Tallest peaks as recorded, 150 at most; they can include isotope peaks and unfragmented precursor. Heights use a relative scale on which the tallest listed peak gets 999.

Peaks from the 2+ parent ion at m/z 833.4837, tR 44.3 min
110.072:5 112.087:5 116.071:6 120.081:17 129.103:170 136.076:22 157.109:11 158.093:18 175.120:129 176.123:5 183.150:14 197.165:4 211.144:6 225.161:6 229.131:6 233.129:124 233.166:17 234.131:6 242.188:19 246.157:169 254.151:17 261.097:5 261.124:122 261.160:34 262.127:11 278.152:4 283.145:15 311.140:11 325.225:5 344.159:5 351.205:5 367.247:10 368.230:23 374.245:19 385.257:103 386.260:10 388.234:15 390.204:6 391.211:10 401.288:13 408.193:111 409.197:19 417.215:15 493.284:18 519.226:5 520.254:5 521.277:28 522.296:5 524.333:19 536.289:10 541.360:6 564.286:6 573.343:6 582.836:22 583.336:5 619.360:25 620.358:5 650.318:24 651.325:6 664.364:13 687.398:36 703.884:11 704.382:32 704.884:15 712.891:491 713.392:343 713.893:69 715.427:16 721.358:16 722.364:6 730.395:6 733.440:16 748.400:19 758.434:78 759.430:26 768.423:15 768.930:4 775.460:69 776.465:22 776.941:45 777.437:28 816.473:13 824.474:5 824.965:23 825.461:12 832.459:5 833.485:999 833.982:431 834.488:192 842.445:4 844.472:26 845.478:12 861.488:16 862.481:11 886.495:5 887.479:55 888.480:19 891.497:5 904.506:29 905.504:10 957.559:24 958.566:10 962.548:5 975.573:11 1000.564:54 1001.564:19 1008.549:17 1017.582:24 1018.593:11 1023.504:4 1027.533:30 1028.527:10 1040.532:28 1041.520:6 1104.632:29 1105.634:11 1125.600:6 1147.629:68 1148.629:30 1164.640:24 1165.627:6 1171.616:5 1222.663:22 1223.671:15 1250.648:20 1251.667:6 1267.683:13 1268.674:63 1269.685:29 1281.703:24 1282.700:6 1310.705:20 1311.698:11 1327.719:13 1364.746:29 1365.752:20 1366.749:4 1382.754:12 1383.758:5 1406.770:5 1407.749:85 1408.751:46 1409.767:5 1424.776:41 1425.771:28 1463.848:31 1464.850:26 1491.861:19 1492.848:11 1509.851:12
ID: LKPYFLEAYRPIR (prob. 0.99)
Modifications: none
Theoretical neutral mass: 1664.9402 Da
Precursor mass error: +7.6 ppm
Matched intensity: 79%
Protein match: Transitional endoplasmic reticulum ATPase (VCP, P55072)
Position in protein: 135-147
Species: Homo sapiens
Precursor neutral mass: 1664.953 Da
Order not fixed by the main ion series: A8-Y9, P11-I12
Labelled peaks: 112.087 imm(R-NH3), 120.081 imm(F), 136.076 imm(Y), 157.109 y1-H2O, 158.093 y1-NH3, 175.120 y1, 176.123 y1 M+1, 183.150 internal PI-CO, 211.144 internal PI, 225.161 b2-NH3, 233.129 internal PY-CO, 233.166 internal FL-CO, 234.131 internal PY-CO M+1, 242.188 b2, 261.124 internal PY, 261.160 internal FL, 262.127 internal PY M+1, 283.145 internal YF-CO, 311.140 internal YF, 367.247 y3-H2O, 368.230 y3-NH3, 385.257 y3, 386.260 y3 M+1, 388.234 y6^2+, 390.204 internal FLE, 391.211 internal AYR, 408.193 internal PYF, 409.197 internal PYF M+1, 520.254 internal EAYR, 521.277 internal PYFL, 524.333 y4-NH3, 536.289 internal KPYF, 541.360 y4, 582.836 y9^2+, 583.336 y9^2+ M+1, 650.318 internal PYFLE, 651.325 internal PYFLE M+1, 664.364 y10^2+, 687.398 y5-NH3, 703.884 y11-H2O^2+, 704.382 y11-NH3^2+, 704.884 y11-NH3^2+ M+1, 712.891 y11^2+, 713.392 y11^2+ M+1, 713.893 y11^2+ M+2, 721.358 internal PYFLEA, 722.364 internal PYFLEA M+1, 758.434 y6-NH3, 768.423 y12-NH3^2+, 768.930 y12-NH3^2+ M+1, 775.460 y6, 776.465 y6 M+1, 776.941 y12^2+, 777.437 y12^2+ M+1, 824.474 precursor-H2O^2+, 824.965 precursor-NH3^2+, 825.461 precursor-NH3^2+ M+1, 833.485 precursor^2+, 833.982 precursor^2+ M+1, 834.488 precursor^2+ M+2, 886.495 y7-H2O, 887.479 y7-NH3, 888.480 y7-NH3 M+1, 891.497 b7, 904.506 y7, 905.504 y7 M+1, 1000.564 y8-NH3, 1001.564 y8-NH3 M+1, 1017.582 y8, 1018.593 y8 M+1, 1125.600 b9, 1147.629 y9-NH3, 1148.629 y9-NH3 M+1, 1281.703 b10, 1282.700 b10 M+1, 1310.705 y10-NH3, 1311.698 y10-NH3 M+1, 1327.719 y10, 1406.770 y11-H2O, 1407.749 y11-NH3, 1408.751 y11-NH3 M+1, 1409.767 y11-NH3 M+2, 1424.776 y11, 1425.771 y11 M+1

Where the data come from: The sample is from Homo sapiens. Spectra were acquired by HCD fragmentation.